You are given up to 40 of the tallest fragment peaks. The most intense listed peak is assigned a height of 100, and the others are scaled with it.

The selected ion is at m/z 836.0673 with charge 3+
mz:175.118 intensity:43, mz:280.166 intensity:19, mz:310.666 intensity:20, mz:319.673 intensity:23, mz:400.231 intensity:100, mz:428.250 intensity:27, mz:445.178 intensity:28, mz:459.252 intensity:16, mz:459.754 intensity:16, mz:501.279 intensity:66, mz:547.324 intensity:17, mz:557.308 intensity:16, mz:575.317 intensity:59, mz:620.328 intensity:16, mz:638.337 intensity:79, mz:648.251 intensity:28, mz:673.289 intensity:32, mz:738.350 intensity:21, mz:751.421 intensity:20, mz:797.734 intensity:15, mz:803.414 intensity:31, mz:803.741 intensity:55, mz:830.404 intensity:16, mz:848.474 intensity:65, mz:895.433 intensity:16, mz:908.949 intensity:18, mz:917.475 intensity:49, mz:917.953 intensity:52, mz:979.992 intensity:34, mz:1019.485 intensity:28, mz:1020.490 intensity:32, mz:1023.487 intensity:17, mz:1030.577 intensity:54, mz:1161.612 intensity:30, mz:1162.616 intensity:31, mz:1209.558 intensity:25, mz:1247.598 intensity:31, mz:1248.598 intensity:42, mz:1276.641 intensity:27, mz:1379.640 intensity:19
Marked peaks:
y3: 400.231
y5: 638.337
y4: 501.279
y7: 848.474
b5: 575.317
y9-H3PO4: 1030.577
y1: 175.118
b11 isotope: 1248.598
internal PMTDLD: 673.289
b9 isotope: 1020.490
b7: 803.414
y10-H3PO4 isotope: 1162.616
b11: 1247.598
y10-H3PO4: 1161.612
b9: 1019.485
internal PMTD: 445.178
y11-H3PO4: 1276.641
b4: 428.250
y5++: 319.673
y6: 751.421
y5-H2O++: 310.666
a5: 547.324
y5-H2O: 620.328
y8-H3PO4++ isotope: 459.754
y8-H3PO4++: 459.252
b5-H2O: 557.308
Candidate: KGLEFPMTDLDMLS(ph)PIHTPQR
Confidence in the match: 99%
PTMs: phosphorylation on S14
Molecular formula: C107H173N28O35PS2
Backbone bonds with an ion: 11 of 20
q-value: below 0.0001
Source protein: Target of Myb1 membrane trafficking protein (Tom1, O88746)
Protein's organism: Mus musculus
Precursor neutral mass: 2505.180 Da

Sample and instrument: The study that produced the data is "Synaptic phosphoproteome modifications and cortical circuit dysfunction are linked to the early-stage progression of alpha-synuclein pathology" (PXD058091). Taxonomy: Mus musculus. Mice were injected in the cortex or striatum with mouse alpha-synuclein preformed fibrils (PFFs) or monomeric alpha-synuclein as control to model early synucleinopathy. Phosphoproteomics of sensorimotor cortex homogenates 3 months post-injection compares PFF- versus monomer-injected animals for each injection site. The sample: strain: C57; material: sensorimotor cortex homogenate; treatment: alpha-synuclein preformed fibrils; time: 3 months post-injection; extract: phosphopeptide enrichment (PolyMAC). The protein sample was treated with trypsin for digestion. Fragment spectra were generated by HCD and measured on Orbitrap Fusion Lumos.